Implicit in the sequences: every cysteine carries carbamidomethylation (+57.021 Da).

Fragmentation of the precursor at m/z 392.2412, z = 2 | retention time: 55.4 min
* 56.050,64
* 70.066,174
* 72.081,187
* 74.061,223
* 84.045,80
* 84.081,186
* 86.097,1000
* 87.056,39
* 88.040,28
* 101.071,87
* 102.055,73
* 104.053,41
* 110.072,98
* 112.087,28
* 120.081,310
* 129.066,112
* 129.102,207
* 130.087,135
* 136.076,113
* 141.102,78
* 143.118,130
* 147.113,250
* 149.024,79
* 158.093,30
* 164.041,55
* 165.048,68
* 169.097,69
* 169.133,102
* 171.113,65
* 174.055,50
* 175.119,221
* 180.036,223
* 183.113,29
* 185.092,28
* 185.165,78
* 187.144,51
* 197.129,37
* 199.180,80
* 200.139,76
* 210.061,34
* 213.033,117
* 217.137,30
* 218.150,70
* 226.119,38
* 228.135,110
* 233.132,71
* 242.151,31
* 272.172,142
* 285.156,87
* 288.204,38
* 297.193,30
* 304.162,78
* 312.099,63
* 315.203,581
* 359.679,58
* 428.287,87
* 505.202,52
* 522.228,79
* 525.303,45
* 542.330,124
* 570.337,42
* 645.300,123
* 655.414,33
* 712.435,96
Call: AGLNLPAK - 99%
PTMs: none; Formula: C35H62N10O10; Theoretical neutral mass: 782.4650 Da; Error: +3.6 ppm; Bonds covered: 7 of 7; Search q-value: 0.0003; Protein match: ATP-dependent RNA helicase cgh-1 (cgh-1, Q95YF3); Residues: 21-28; Organism: Caenorhabditis elegans; Residues whose order the peaks leave open: none
Fragment matches:
147.113  y1
218.150  y2
315.203  y3
428.287  y4
542.330  y5
655.414  y6
712.435  y7
129.066  b2
242.151  b3
129.102  y1-H2O
130.087  y1-NH3
200.139  y2-H2O
297.193  y3-H2O
525.303  y5-NH3
101.071  a2
285.156  internal GLN
70.066  imm(P)
84.081  imm(K-NH3)
86.097  imm(L/I)
87.056  imm(N)

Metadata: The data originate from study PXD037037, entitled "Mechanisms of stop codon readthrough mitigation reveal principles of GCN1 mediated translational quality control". Species in the dataset: Caenorhabditis elegans and Homo sapiens. Cleavage enzyme: trypsin. Peptides were fragmented with HCD and the spectra were recorded on Q Exactive HF.